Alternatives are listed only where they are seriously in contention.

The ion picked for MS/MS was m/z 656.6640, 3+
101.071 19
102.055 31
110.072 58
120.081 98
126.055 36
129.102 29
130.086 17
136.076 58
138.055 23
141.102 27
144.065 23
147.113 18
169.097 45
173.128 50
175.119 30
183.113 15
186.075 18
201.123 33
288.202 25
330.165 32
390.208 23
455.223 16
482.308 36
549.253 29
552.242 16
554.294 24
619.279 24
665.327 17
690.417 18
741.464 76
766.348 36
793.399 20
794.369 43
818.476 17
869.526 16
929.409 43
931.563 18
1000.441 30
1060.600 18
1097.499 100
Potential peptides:
- TVSNAVVTVPAYFNDSQR, probability 90%
Mods: none | Molecular formula: C86H134N24O29 | Precursor mass error: -2.4 ppm | Matched intensity: 54% | Backbone bonds with an ion: 8 of 17 | Precursor neutral mass: 1966.970 Da | Residues the ladder does not order: T1-V2, S3-V9, N14-D15, S16-Q17
What each peak is: 101.071 immonium Q; 120.081 immonium F; 136.076 immonium Y; 141.102 int(PA-CO); 169.097 int(PA); 173.128 a2; 175.119 y1; 183.113 b2-H2O; 201.123 b2; 390.208 y3; 455.223 b5-H2O; 549.253 y9 2+; 554.294 b6-H2O; 619.279 y5; 766.348 y6; 929.409 y7; 1000.441 y8; 1097.499 y9

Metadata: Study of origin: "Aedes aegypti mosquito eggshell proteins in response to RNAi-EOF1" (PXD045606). Species of origin: Aedes aegypti aegypti. Sample details: material: eggshell from mature ovarian follicles; extract: 6 M guanidine hydrochloride extraction, gel band; time: 4 days after blood meal. The sample was digested using trypsin. Measurements were performed with Q Exactive Plus as the instrument.